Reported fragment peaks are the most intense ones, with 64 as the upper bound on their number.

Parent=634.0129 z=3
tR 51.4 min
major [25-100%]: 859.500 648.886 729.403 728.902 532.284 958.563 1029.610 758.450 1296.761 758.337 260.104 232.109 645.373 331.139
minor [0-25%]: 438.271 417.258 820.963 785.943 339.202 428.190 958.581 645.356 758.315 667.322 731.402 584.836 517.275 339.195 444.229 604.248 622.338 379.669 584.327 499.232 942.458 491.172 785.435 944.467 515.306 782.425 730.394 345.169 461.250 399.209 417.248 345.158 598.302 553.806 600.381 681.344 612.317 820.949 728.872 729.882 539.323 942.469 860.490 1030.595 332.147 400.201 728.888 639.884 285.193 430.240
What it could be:
1) C(+57.02)VAIC(+57.02)PGLAVTLIDNRK	99%
PTMs: carbamidomethylation on C1 and carbamidomethylation on C5
Formula: C81H142N24O24S2
Calculated monoisotopic mass: 1899.0070 Da
Share of listed intensity explained: 72%
Bond coverage: 12 of 16
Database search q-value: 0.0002
Source protein: Ferredoxin--NADP reductase (NEF87_004805, A0ABY6HYA4)
Location: 500-516
Organism: Candidatus Lokiarchaeum
Peak assignments: {"232.109": "a2", "260.104": "b2", "331.139": "b3", "339.202": "int. PGLA", "345.158": "int. AIC(+57.02)", "417.258": "y3", "438.271": "int. PGLAV", "444.229": "b4", "515.306": "y9^2+", "532.284": "y4", "539.323": "int. PGLAVT", "604.248": "b5", "639.884": "y12-H2O^2+", "645.373": "y5", "648.886": "y12^2+", "728.902": "y13^2+", "729.403": "y13^2+ 13C", "758.337": "b7", "758.450": "y6", "785.435": "y14^2+", "785.943": "y14^2+ 13C", "820.963": "y15^2+", "859.500": "y7", "942.458": "b9", "958.563": "y8", "1029.610": "y9", "1296.761": "y12"}

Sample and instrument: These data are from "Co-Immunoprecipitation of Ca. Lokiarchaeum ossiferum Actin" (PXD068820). The sample is from Candidatus Lokiarchaeum ossiferum. Sample conditions: material: formaldehyde-crosslinked cell lysate; treatment: IgG beads (control); extract: immunoprecipitation, on-bead digest. The digesting enzyme was trypsin. Mass spectrometer: timsTOF HT.